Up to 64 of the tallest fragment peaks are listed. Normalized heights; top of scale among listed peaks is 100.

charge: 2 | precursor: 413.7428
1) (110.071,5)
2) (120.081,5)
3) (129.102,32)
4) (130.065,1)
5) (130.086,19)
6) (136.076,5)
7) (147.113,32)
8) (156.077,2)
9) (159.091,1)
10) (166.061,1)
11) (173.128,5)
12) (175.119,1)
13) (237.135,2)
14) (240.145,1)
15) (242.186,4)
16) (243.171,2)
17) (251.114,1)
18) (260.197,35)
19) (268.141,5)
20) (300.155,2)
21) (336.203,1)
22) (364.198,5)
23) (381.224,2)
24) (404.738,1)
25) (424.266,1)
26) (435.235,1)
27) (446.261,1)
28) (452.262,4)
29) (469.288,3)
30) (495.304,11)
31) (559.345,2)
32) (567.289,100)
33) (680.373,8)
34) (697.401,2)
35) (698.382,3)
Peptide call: (pyro)-QRLADLK, probability 99%
Mods: cyclisation to pyroglutamate on the N-terminus
Calculated monoisotopic mass: 825.4709 Da
Precursor error: +0.2 ppm
Bonds covered: 5 of 6
From protein: Spectrin beta chain, non-erythrocytic 1 (SPTBN1, Q01082)
Observed mass: 825.471 Da
Annotated peaks:
129.102,y(1)-H2O
130.086,y(1)-NH3
147.113,y(1)
240.145,a(2)
242.186,y(2)-H2O
243.171,y(2)-NH3
251.114,b(2)-NH3
260.197,y(2)
268.141,b(2)
300.155,internal-LAD
364.198,b(3)-NH3
381.224,b(3)
404.738,parent-H2O 2+
424.266,a(4)
435.235,b(4)-NH3
446.261,y(4)
452.262,b(4)
559.345,y(5)
567.289,b(5)
680.373,b(6)

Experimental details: The sample under study is from Homo sapiens. Gel bands reduced (DTT), alkylated (iodoacetamide), in-gel trypsin digestion, optionally followed by endo Glu-C; C18 nanoHPLC (50 cm) coupled to Orbitrap Exploris 480, DDA Top20 HCD with HexNAc oxonium (204.087) triggered stepped-energy MS2. Digestion was done with trypsin. The instrument in this experiment was Orbitrap Exploris 480.